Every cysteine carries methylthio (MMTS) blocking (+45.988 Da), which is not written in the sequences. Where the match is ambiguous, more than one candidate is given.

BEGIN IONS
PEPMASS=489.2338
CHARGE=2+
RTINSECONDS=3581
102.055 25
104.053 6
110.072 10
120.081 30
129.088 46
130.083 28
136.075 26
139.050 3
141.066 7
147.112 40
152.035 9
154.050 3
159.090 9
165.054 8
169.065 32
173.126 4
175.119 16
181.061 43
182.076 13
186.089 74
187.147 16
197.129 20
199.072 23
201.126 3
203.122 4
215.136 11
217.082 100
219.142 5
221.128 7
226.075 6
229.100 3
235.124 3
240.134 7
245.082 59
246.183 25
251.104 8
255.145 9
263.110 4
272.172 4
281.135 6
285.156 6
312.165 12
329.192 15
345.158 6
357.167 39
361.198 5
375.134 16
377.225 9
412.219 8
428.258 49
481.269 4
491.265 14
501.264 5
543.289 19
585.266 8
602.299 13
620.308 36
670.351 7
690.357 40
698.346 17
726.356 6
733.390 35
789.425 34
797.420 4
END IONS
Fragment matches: 147.11 y1+; 246.18 y2+; 377.23 y3+; 491.27 y4+; 620.31 y5+; 733.39 y6+; 602.30 y5-H2O+; 217.08 a2+; 345.16 internal-NMV; 375.13 internal-ENM; 102.06 Imm-E; 104.05 Imm-M
Proposed peptide: DEIENMVK - 99%
Modified residues: none; Chemical formula: C40H68N10O16S; Theoretical neutral mass: 976.4535 Da; Mass error: -0.5 ppm; Matched intensity: 28%; Bond coverage: 6 of 7; Organism: Gallus gallus; Measured neutral mass: 976.453 Da

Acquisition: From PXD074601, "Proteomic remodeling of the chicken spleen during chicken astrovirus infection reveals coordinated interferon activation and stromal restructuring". Material from Gallus gallus was analysed. Experimental condition: strain: specific-pathogen-free White Leghorn; material: spleen; time: 4 days post-infection. The proteins were cleaved with trypsin. Instrument = Q Exactive.